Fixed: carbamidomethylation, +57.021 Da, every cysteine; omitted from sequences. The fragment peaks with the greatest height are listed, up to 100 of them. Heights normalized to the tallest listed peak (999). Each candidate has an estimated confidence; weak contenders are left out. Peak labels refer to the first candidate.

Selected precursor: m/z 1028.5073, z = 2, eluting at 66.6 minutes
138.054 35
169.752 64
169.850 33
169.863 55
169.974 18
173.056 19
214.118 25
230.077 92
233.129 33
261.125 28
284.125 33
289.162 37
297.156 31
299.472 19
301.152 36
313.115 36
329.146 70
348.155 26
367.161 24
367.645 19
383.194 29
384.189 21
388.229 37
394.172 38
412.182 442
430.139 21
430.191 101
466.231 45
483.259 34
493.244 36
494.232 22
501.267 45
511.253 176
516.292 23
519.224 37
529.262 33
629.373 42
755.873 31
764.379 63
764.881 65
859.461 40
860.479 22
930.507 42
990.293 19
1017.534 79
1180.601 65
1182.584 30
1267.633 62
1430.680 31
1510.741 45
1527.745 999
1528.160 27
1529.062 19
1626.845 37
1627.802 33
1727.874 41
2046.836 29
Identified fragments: {"289.162": "y3+ +GGR", "388.229": "y4+ +V", "516.292": "y5+ +Q", "629.373": "y6+ +L", "859.461": "y8+ +TE", "930.507": "y9+ +A", "1017.534": "y10+ +S", "1180.601": "y11+ +Y", "1267.633": "y12+ +S", "1430.680": "y13+ +Y", "1527.745": "y14+ +P", "764.379": "y14++", "1727.874": "y16+ +TV", "173.056": "b2+ +DG", "230.077": "b3+ +G", "329.146": "b4+ +V", "430.191": "b5+ +T", "529.262": "b6+ +V", "1510.741": "y14-NH3+", "755.873": "y14-NH3++", "412.182": "b5-H2O+", "511.253": "b6-H2O+", "301.152": "a4+", "501.267": "a6+", "214.118": "int. GGV", "233.129": "int. PY-CO", "261.125": "int. PY", "348.155": "int. PYS", "764.881": "y14++ 13C"}
Top candidate: DGGVTVPYSYSATELQVGGR - confident, 99%
Modified residues: none
Chemical formula: C89H138N24O32
Theoretical neutral mass: 2054.9909 Da
Precursor error: +4.4 ppm
Matched intensity: 77%
Cleavages seen: 15 of 19
Stretches of unproven order: D1-G2, T13-E14, G18-R20

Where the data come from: Sample from Mus musculus. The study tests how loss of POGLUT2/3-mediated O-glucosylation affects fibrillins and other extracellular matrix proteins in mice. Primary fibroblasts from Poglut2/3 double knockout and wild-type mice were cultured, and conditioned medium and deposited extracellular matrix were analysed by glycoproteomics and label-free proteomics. The enzyme used for digestion was trypsin. These are HCD spectra acquired on Q Exactive.